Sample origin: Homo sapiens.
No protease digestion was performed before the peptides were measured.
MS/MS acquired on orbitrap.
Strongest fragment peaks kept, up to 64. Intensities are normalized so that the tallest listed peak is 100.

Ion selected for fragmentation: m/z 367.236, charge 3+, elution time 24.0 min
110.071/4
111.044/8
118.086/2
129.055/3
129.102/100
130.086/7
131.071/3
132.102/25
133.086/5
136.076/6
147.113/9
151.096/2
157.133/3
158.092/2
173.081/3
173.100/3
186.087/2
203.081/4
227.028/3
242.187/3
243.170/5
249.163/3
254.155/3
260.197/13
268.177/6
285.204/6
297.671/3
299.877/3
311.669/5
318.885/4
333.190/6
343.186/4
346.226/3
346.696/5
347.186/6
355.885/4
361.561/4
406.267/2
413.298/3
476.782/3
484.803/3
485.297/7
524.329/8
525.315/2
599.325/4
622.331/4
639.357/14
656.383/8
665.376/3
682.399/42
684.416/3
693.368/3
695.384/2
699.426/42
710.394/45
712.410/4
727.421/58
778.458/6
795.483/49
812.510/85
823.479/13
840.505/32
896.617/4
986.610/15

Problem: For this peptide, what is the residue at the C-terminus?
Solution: The residue is leucine or isoleucine (L/I).

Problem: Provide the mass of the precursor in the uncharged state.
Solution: Evaluating 3 × (m/z − 1.00728) gives 1098.686 Da.

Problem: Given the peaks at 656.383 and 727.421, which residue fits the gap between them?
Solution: Subtraction gives 71.038, which matches the residue mass of alanine (A) (71.037).

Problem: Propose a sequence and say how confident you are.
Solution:
* KRKENAIKL 99%

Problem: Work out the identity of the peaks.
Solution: y1 132.102; y2-18 242.187; y2-17 243.170; y2 260.197; b2-17 268.177; b2 285.204; precursor-17^3 361.561; b3 413.298; b8^2 484.803; b4-18 524.329; b4-17 525.315; b5-17 639.357; b5 656.383; a6 699.426; b6-17 710.394; b6 727.421; a7 812.510; b7-17 823.479; b7 840.505

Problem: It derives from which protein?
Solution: Replication factor C subunit 1 (RFC1, P35251), residues 339 to 347.

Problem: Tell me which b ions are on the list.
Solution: b2, b3, b5, b6, b7 and b8.

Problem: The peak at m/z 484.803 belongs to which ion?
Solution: For m/z 484.803, the assignment is b8^2: the first 8 residues (KRKENAIK), charge 2+.